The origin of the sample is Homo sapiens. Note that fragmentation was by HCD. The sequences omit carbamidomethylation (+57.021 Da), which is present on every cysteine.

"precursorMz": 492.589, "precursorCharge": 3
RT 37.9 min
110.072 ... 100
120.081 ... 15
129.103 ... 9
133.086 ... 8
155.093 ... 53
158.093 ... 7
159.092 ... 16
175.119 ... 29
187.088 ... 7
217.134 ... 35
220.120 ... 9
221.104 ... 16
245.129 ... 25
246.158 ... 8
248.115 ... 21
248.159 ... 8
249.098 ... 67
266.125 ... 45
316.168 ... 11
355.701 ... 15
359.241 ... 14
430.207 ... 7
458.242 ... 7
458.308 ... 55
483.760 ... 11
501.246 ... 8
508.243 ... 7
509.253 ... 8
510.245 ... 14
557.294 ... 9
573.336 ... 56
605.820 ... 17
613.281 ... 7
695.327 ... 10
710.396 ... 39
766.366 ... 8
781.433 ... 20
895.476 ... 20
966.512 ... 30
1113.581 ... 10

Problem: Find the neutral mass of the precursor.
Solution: The expression (m/z − 1.00728) × 3 evaluates to 1474.745 Da.

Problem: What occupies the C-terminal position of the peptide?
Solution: Arginine (R).

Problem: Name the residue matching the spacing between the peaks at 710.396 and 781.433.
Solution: The spacing comes out at 71.037. That corresponds to alanine (A), residue mass 71.037.

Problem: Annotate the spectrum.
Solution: 175.119 -> y1, 246.158 -> y2, 359.241 -> y3, 458.308 -> y4, 573.336 -> y5, 710.396 -> y6, 355.701 -> y6 2+, 781.433 -> y7, 895.476 -> y8, 966.512 -> y9, 483.760 -> y9 2+, 1113.581 -> y10, 557.294 -> y10 2+, 605.820 -> y11 2+, 266.125 -> b2, 510.245 -> b4, 695.327 -> b6, 766.366 -> b7, 158.093 -> y1-NH3, 248.115 -> b2-H2O, 249.098 -> b2-NH3, 217.134 -> int(PF-CO), 245.129 -> int(PF), 316.168 -> int(PFA), 430.207 -> int(PFAN), 501.246 -> int(PFANA), 110.072 -> H immonium, 120.081 -> F immonium

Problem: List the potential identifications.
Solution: HQPFANAHDVLAR, high

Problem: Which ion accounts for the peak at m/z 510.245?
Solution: The ion at m/z 510.245 is b4, corresponding to the first 4 residues (HQPF), charge 1+.

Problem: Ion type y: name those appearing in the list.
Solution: y1, y2, y3, y4, y5, y6, y7, y8, y9, y10 and y11.